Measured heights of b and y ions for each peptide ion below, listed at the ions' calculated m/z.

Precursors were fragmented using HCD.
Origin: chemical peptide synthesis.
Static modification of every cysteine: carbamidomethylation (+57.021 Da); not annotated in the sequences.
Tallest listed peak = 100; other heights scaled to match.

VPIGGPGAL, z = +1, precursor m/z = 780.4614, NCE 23
197.128 6 b2, 310.213 2 b3, 357.213 44 y4, 367.234 5 b4, 414.235 31 y5, 424.255 33 b5
471.256 58 y6, 521.308 6 b6, 578.330 12 b7, 584.340 12 y7, 649.367 100 b8, 681.393 44 y8

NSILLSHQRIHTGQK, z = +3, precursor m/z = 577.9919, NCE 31
147.113 11 y1, 202.082 19 b2, 275.171 2 y2, 315.166 18 b3, 332.193 4 y3, 428.250 3 b4
433.241 6 y4, 484.275 3 y8²⁺, 525.296 1 b9²⁺, 552.805 9 y9²⁺, 570.299 3 y5, 596.321 32 y10²⁺
652.863 50 y11²⁺, 700.891 11 b12²⁺, 709.405 100 y12²⁺, 765.947 43 y13²⁺, 793.432 1 b14²⁺, 809.463 13 y14²⁺
967.543 1 y8, 1191.634 2 y10

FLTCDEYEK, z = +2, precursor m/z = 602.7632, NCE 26
147.113 4 y1, 261.160 28 b2, 276.155 2 y2, 362.207 5 b3, 422.163 1 y6²⁺, 439.219 4 y3
472.687 16 y7²⁺, 522.238 1 b4, 529.229 5 y8²⁺, 568.261 4 y4, 637.265 1 b5, 683.288 8 y5
766.308 1 b6, 843.319 19 y6, 929.371 1 b7, 944.367 100 y7, 1057.451 8 y8

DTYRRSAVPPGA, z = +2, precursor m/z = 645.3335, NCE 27
217.082 1 b2, 244.129 7 y3, 341.182 60 y4, 425.712 1 b7²⁺, 475.246 5 b8²⁺, 523.773 4 b9²⁺
536.246 2 b4, 537.296 3 y10²⁺, 572.299 2 b10²⁺, 587.820 100 y11²⁺, 600.810 5 b11²⁺, 692.347 1 b5
754.421 2 y8, 949.485 8 b8

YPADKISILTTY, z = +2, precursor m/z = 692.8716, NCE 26
182.081 35 y1, 261.123 17 b2, 283.129 100 y2, 332.160 5 b3, 384.177 33 y3, 444.745 2 b8²⁺
447.187 6 b4, 497.261 13 y4, 501.287 8 b9²⁺, 551.811 19 b10²⁺, 575.282 9 b5, 602.335 80 b11²⁺
611.340 54 y11²⁺, 688.366 16 b6, 697.377 4 y6, 775.398 9 b7, 888.483 33 b8, 1001.567 73 b9
1053.583 9 y9, 1102.614 66 b10, 1124.620 25 y10, 1203.662 11 b11, 1221.672 8 y11

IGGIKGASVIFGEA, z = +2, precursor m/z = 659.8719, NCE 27
171.113 2 b2, 219.098 10 y2, 228.134 3 b3, 276.119 18 y3, 341.218 3 b4, 392.240 6 b9²⁺
423.187 33 y4, 448.782 15 b10²⁺, 469.313 2 b5, 522.316 9 b11²⁺, 526.335 1 b6, 536.271 6 y5
550.827 14 b12²⁺, 597.372 7 b7, 615.348 5 b13²⁺, 684.404 4 b8, 783.472 49 b9, 896.556 100 b10
978.525 2 y10, 1043.625 30 b11, 1100.646 17 b12, 1205.652 2 y13

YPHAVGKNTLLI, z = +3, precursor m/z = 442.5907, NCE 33
132.102 100 y1, 245.186 33 y2, 261.123 15 b2, 398.182 17 b3, 469.219 11 b4, 484.751 8 b9²⁺
541.293 9 b10²⁺, 568.288 15 b5, 625.309 6 b6, 753.404 8 b7, 867.447 6 b8

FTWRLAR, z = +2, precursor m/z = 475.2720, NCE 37
175.119 100 y1, 246.156 17 y2, 249.123 22 b2, 258.174 4 y4²⁺, 351.214 23 y5²⁺, 359.240 47 y3
401.738 19 y6²⁺, 591.304 27 b4, 701.421 6 y5, 704.388 12 b5, 775.425 18 b6, 802.468 4 y6